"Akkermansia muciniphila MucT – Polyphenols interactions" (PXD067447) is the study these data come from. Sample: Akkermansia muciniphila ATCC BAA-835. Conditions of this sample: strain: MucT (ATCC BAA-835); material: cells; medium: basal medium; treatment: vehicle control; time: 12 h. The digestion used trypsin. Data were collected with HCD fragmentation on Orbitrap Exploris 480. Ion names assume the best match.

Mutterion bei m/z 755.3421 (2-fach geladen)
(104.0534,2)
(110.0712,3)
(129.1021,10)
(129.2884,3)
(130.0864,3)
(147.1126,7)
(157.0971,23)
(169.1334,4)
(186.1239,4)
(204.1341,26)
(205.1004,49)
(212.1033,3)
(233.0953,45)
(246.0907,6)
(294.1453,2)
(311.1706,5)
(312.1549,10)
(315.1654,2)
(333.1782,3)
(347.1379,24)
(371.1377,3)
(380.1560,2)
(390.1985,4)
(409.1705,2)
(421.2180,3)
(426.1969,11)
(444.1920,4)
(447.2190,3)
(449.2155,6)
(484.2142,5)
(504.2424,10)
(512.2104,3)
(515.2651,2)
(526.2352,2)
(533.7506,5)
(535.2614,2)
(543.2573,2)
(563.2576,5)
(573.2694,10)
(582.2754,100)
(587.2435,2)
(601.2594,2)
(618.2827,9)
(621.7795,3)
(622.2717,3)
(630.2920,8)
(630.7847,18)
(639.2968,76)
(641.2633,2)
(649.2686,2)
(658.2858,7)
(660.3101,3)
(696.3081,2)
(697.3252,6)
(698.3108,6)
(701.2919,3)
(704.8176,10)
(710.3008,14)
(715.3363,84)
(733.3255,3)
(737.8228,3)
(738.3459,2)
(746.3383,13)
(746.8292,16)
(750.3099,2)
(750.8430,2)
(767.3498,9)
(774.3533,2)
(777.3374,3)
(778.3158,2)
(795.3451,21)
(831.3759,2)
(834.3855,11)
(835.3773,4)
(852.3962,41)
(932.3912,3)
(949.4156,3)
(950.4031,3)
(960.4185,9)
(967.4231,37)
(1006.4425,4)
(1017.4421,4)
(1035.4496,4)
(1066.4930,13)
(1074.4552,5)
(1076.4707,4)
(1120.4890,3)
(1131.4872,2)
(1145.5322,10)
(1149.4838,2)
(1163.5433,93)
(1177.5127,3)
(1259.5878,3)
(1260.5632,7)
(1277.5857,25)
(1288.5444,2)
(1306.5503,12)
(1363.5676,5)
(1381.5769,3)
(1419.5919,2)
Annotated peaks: 104.0534 immonium M; 110.0712 immonium H; 129.1021 y1-H2O; 130.0864 y1-NH3; 147.1126 y1; 186.1239 y2-H2O; 204.1341 y2; 205.1004 a2; 212.1033 internal-NP; 233.0953 b2; 246.0907 internal-MN; 311.1706 internal-NPV; 312.1549 internal-PVD; 315.1654 y3-H2O; 333.1782 y3; 347.1379 b3; 390.1985 y4; 426.1969 internal-NPVD; 444.1920 b4; 447.2190 y5; 449.2155 internal-PVDH; 484.2142 y10^2; 504.2424 y6; 512.2104 internal-PNGGGE; 515.2651 a5; 526.2352 b5-NH3; 533.7506 y11^2; 543.2573 b5; 573.2694 y12-H2O^2; 582.2754 y12^2; 601.2594 y7-NH3; 618.2827 y7; 630.2920 y13-H2O^2; 630.7847 y13-NH3^2; 639.2968 y13^2; 641.2633 b6-NH3; 658.2858 b6; 660.3101 internal-PVDHPN; 696.3081 y14-NH3^2; 697.3252 y8-H2O; 698.3108 y8-NH3; 704.8176 y14^2; 715.3363 y8; 746.3383 prec-H2O^2; 746.8292 prec-NH3^2; 767.3498 a7; 777.3374 b7-H2O; 778.3158 b7-NH3; 795.3451 b7; 834.3855 y9-H2O; 852.3962 y9; 949.4156 y10-H2O; 950.4031 y10-NH3; 967.4231 y10; 1006.4425 b9; 1066.4930 y11; 1120.4890 b11; 1145.5322 y12-H2O; 1163.5433 y12; 1177.5127 b12; 1260.5632 y13-NH3; 1277.5857 y13; 1288.5444 b13-H2O; 1306.5503 b13; 1363.5676 b14
Interpretation: TMNPVDHPNGGGEGK
Confidence: 0.99
Elemental formula: C61H96N20O23S; Matched intensity: 87%; Cleavages seen: 14 of 14; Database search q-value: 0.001; Protein: Large ribosomal subunit protein uL2 (rplB, B2UMT7); Location: 224-238; Order taken from the database: none